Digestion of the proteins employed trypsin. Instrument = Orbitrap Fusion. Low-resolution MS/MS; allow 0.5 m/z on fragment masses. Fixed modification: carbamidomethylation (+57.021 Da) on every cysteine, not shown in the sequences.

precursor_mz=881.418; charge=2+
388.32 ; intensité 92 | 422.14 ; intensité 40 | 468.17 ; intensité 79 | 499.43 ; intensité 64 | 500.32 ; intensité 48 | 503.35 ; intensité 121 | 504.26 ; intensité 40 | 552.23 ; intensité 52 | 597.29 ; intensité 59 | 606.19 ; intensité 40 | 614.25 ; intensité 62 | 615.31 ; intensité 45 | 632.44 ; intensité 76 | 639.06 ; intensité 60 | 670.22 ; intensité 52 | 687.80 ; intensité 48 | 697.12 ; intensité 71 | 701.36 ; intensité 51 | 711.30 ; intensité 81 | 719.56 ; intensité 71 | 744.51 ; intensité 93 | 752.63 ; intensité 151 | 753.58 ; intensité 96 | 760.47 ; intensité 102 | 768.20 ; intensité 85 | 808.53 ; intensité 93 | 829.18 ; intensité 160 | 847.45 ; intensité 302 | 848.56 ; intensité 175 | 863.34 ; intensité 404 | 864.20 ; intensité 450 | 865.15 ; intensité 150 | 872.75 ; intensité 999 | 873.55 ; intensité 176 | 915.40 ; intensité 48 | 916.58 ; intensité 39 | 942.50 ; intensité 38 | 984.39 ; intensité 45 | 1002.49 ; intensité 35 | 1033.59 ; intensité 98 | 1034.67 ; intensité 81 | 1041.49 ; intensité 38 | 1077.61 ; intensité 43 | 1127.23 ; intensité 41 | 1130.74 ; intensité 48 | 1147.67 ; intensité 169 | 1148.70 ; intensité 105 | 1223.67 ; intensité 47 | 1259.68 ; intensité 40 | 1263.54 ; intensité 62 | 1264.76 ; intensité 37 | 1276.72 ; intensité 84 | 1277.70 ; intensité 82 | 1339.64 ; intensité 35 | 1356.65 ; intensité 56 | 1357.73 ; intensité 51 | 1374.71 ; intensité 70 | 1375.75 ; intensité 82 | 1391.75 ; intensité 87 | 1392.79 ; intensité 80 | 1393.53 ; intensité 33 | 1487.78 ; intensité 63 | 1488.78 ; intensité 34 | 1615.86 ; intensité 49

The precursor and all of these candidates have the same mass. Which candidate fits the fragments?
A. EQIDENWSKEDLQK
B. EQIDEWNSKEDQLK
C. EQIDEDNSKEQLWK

EQIDENWSKEDLQK, candidate A.

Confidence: 0.99
Ion assignments:
- precursor-H2O++, 872.75
- y7, 847.45
- y7 isotope, 848.56
- y9, 1147.67
- y4, 503.35
- y9 isotope, 1148.70
- y6, 760.47
- y8, 1033.59
- y3, 388.32
- y11, 1391.75
- y10, 1276.72
- y10 isotope, 1277.70
- y8 isotope, 1034.67
- b6-H2O, 711.30
- y11 isotope, 1392.79
- b4-H2O, 468.17
- y5, 632.44
- y10++, 639.06
- b5-H2O, 597.29
- b11-H2O, 1356.65
- a6, 701.36
- b7, 915.40
- b8-H2O, 984.39
- y4 isotope, 504.26
- b8, 1002.49